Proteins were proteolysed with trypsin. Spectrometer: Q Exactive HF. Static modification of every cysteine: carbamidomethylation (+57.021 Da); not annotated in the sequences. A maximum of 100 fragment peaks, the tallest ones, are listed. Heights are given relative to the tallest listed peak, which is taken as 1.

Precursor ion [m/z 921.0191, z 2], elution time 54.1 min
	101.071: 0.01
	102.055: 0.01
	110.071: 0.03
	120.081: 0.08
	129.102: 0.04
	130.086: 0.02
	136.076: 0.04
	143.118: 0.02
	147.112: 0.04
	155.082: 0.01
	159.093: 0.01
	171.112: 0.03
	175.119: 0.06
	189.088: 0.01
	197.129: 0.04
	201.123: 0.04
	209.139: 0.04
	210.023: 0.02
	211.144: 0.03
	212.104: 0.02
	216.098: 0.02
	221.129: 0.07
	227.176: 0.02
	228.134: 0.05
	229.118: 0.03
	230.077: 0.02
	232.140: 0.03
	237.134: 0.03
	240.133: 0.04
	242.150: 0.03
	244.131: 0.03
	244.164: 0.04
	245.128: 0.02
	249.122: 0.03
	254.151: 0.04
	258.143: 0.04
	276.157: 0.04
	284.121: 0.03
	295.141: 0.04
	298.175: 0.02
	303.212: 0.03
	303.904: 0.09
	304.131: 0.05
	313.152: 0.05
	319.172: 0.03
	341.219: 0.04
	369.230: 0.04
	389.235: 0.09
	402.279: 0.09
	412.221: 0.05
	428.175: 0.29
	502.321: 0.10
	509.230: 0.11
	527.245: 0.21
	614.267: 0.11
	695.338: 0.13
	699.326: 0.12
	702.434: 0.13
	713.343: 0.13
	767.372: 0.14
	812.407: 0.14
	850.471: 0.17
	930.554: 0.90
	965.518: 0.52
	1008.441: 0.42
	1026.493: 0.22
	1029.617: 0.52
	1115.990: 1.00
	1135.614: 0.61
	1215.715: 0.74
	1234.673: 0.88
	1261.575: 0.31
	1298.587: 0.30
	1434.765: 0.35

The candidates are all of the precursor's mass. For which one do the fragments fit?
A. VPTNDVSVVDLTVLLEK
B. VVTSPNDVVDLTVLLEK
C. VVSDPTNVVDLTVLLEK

The answer is A. b and y ions matched in the spectrum: 15 for A, 10 for B and 10 for C.

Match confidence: almost certain
Peak labels:
| m/z | ion |
|---|---|
| 102.055 | imm. E |
| 129.102 | y1-H2O |
| 130.086 | y1-NH3 |
| 147.112 | y1 |
| 197.129 | b2 |
| 258.143 | y2-H2O |
| 276.157 | y2 |
| 295.141 | internal PTN-H2O |
| 298.175 | b3 |
| 313.152 | internal PTN |
| 389.235 | y3 |
| 412.221 | b4 |
| 428.175 | internal PTND |
| 502.321 | y4 |
| 509.230 | b5-H2O |
| 527.245 | b5 |
| 695.338 | b7-H2O |
| 702.434 | y6 |
| 713.343 | b7 |
| 812.407 | b8 |
| 930.554 | y8 |
| 1026.493 | b10 |
| 1029.617 | y9 |
| 1215.715 | y11 |
| 1434.765 | b14-H2O |